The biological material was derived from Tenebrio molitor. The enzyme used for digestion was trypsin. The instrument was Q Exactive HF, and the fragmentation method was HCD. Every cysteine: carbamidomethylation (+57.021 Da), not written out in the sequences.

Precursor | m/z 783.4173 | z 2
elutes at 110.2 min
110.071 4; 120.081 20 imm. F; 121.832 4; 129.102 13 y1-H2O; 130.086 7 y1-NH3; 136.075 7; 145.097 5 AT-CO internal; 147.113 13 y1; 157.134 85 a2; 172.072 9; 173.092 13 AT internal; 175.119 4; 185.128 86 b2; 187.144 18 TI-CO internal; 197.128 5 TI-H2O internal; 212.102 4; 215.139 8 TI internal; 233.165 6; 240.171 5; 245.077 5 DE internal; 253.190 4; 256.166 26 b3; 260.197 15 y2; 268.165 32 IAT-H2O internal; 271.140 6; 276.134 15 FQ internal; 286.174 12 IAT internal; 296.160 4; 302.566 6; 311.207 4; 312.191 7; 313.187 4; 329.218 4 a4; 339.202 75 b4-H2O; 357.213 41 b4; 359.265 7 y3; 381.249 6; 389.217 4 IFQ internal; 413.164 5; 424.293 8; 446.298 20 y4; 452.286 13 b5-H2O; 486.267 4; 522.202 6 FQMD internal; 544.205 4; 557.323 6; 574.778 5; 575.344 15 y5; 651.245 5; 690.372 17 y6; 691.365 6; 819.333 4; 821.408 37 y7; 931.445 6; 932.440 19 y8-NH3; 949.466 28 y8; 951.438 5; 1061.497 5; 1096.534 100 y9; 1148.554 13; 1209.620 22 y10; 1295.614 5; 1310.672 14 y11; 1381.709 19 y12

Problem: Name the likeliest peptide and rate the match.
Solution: AIATIFQMDESVLK (0.99)

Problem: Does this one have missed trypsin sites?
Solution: No missed sites.

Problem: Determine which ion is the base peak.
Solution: The peak at m/z 1096.534 is the ion y9, which here means the last 9 residues (FQMDESVLK), charge 1+.

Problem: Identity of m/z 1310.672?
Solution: m/z 1310.672 corresponds to y11, i.e. the last 11 residues (TIFQMDESVLK), charge 1+.

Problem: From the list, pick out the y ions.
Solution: y1, y2, y3, y4, y5, y6, y7, y8, y9, y10, y11 and y12.